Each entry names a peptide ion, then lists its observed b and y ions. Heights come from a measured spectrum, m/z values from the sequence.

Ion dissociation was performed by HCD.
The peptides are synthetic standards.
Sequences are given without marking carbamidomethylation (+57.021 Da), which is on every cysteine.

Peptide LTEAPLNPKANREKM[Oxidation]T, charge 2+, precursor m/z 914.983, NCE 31
[215.139:16] (b2)
[267.101:5] (y2)
[344.182:20] (b3)
[395.196:4] (y3)
[415.219:21] (b4)
[512.271:7] (b5)
[545.787:4] (y9++)
[575.317:2] (b11++)
[602.809:9] (y10++)
[625.356:8] (b6)
[659.351:2] (y11++)
[707.877:100] (y12++)
[717.889:2] (b13++)
[739.398:13] (b7)
[743.396:45] (y13++)
[781.936:23] (b14++)
[794.383:8] (y6)
[807.917:18] (y14++)
[855.454:9] (b15++)
[858.441:11] (y15++)
[865.420:14] (y7)
[964.546:2] (b9)
[993.515:4] (y8)
[1035.583:3] (b10)
[1090.567:75] (y9)
[1149.626:2] (b11)
[1204.610:15] (y10)
[1317.694:6] (y11)
[1414.747:36] (y12)
[1485.784:4] (y13)
[1614.827:2] (y14)

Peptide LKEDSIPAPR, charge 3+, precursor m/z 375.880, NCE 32
[175.119:25] (y1)
[220.634:23] (y4++)
[242.186:4] (b2)
[272.172:25] (y2)
[320.692:3] (y6++)
[343.209:17] (y3)
[371.229:3] (b3)
[440.262:100] (y4)
[486.256:2] (b4)
[573.288:8] (b5)
[686.372:1] (b6)

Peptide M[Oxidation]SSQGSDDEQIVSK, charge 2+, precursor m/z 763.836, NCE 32
[147.113:20] (y1)
[234.145:71] (y2)
[235.075:100] (b2)
[322.107:14] (b3)
[333.213:58] (y3)
[446.297:23] (y4)
[450.165:11] (b4)
[507.187:4] (b5)
[574.356:12] (y5)
[703.398:13] (y6)
[818.425:13] (y7)
[933.452:17] (y8)
[1020.484:22] (y9)
[1077.506:73] (y10)
[1205.564:12] (y11)
[1292.596:20] (y12)
[1379.629:6] (y13)

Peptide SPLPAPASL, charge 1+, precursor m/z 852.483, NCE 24
[185.092:1] (b2)
[219.134:1] (y2)
[290.171:1] (y3)
[298.176:4] (b3)
[387.224:31] (y4)
[395.229:4] (b4)
[458.261:1] (y5)
[466.266:40] (b5)
[555.314:100] (y6)
[563.319:1] (b6)
[634.356:10] (b7)
[668.398:15] (y7)
[721.388:8] (b8)
[765.451:1] (y8)

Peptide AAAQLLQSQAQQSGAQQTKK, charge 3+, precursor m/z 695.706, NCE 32
[143.081:51] (b2)
[147.113:8] (y1)
[214.119:24] (b3)
[275.208:11] (y2)
[342.177:27] (b4)
[376.255:12] (y3)
[424.235:7] (y8++)
[455.261:19] (b5)
[504.314:6] (y4)
[552.294:4] (y10++)
[568.345:6] (b6)
[587.812:9] (y11++)
[632.373:4] (y5)
[651.842:9] (y12++)
[695.358:100] (y13++)
[759.387:31] (y14++)
[760.431:20] (y7)
[815.929:85] (y15++)
[847.463:40] (y8)
[872.471:66] (y16++)
[936.500:19] (y17++)
[972.019:14] (y18++)
[975.522:18] (y9)
[1103.580:10] (y10)
[1174.617:21] (y11)
[1389.708:18] (y13)

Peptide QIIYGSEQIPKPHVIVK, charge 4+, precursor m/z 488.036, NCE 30
[147.113:38] (y1)
[242.150:27] (b2)
[246.181:23] (y2)
[306.536:10] (y8+++)
[346.726:17] (y6++)
[355.234:8] (b3)
[359.265:9] (y3)
[410.774:9] (y7++)
[458.334:12] (y4)
[458.942:13] (y12+++)
[459.300:93] (y8++)
[477.949:29] (y13+++)
[515.842:34] (y9++)
[532.303:38] (y14+++)
[575.319:7] (b5)
[579.872:24] (y10++)
[662.351:9] (b6)
[687.909:22] (y12++)
[692.445:87] (y6)
[716.420:100] (y13++)
[797.951:32] (y14++)
[917.593:44] (y8)

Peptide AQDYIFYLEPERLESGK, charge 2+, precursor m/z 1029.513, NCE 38
[147.113:3] (y1)
[200.103:40] (b2)
[204.134:5] (y2)
[291.166:9] (y3)
[315.130:100] (b3)
[420.209:3] (y4)
[478.193:20] (b4)
[533.293:5] (y5)
[591.277:4] (b5)
[689.394:14] (y6)
[734.378:1] (y12++)
[738.346:2] (b6)
[818.437:1] (y7)
[901.409:1] (b7)
[915.489:67] (y8)
[1044.532:22] (y9)
[1157.616:31] (y10)
[1320.679:32] (y11)
[1467.748:42] (y12)
[1580.832:8] (y13)
[1743.895:2] (y14)
[1858.922:1] (y15)

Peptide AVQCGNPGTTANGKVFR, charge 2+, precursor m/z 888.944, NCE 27
[171.113:3] (b2)
[175.119:7] (y1)
[606.372:6] (y5)
[630.266:18] (b6)
[659.847:10] (y13++)
[739.862:15] (y14++)
[791.452:5] (y7)
[803.891:35] (y15++)
[892.500:9] (y8)
[993.548:8] (y9)
[1050.569:9] (y10)
[1147.622:100] (y11)
[1261.665:12] (y12)
[1318.686:17] (y13)
[1478.717:17] (y14)

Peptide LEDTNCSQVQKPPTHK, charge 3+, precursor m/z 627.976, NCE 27
[147.113:3] (y1)
[243.134:30] (b2)
[284.172:2] (y2)
[290.166:1] (y5++)
[354.214:1] (y6++)
[358.161:7] (b3)
[418.243:1] (y7++)
[459.209:2] (b4)
[467.777:1] (y8++)
[482.272:2] (y4)
[573.251:1] (b5)
[575.322:6] (y10++)
[579.325:24] (y5)
[655.338:12] (y11++)
[707.420:4] (y6)
[712.359:16] (y12++)
[733.282:1] (b6)
[762.883:19] (y13++)
[820.396:100] (y14++)
[835.478:4] (y7)
[868.407:1] (b15++)
[884.918:32] (y15++)
[934.547:3] (y8)
[948.373:1] (b8)
[1047.441:1] (b9)
[1062.605:1] (y9)
[1149.637:2] (y10)
[1175.500:1] (b10)
[1309.668:1] (y11)